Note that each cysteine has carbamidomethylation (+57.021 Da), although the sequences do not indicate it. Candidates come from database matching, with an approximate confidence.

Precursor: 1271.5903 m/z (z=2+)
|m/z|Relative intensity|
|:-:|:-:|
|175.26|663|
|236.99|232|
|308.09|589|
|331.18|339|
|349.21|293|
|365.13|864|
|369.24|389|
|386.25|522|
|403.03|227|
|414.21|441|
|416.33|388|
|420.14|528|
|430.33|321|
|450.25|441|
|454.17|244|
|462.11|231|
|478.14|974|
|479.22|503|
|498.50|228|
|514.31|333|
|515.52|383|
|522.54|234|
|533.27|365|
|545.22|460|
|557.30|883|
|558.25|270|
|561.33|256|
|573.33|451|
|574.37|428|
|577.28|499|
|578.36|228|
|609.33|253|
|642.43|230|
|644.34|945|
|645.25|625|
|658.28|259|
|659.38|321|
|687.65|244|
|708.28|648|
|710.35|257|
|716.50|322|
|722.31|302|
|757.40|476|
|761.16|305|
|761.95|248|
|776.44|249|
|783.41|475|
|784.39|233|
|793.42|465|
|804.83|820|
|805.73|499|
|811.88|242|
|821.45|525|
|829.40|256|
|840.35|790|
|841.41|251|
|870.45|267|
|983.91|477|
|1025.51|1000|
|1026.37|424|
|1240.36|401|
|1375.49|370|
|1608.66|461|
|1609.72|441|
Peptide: M[Oxidation]CGLVMLLPHGYEGQGPEHSSAR [fairly high, 95%]
Elemental formula: C107H168N32O34S3 | Calculated monoisotopic mass: 2541.1563 Da | Precursor error: +3.8 ppm | Share of listed intensity explained: 48% | Cleavages seen: 15 of 22 | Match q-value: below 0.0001 | Precursor neutral mass: 2541.166 Da | Residues the ladder does not order: M1-C2, P9-H10, Y12-E13, G14-Q15, P17-E18, S20-A22
Annotation:
175.26,y1
308.09,b2
365.13,b3
420.14,y4
450.25,a4
478.14,b4
557.30,y5
558.25,y5 13C
577.28,b5
578.36,b5 13C
659.38,y12^2+
687.65,y13^2+
708.28,b6
783.41,y7
784.39,y7 13C
793.42,a7
804.83,y15^2+
821.45,b7
840.35,y8
841.41,y8 13C
1025.51,y10
1026.37,y10 13C
1608.66,y15
1609.72,y15 13C

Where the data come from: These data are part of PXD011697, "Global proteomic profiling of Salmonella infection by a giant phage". The biological source of the sample is Salmonella phage SPN3US. Sample conditions: material: cells; medium: M9CA medium with glucose. The protein sample was treated with trypsin for digestion. Instrument = Orbitrap Fusion Lumos. Expect fragment mass errors of up to 0.5 m/z.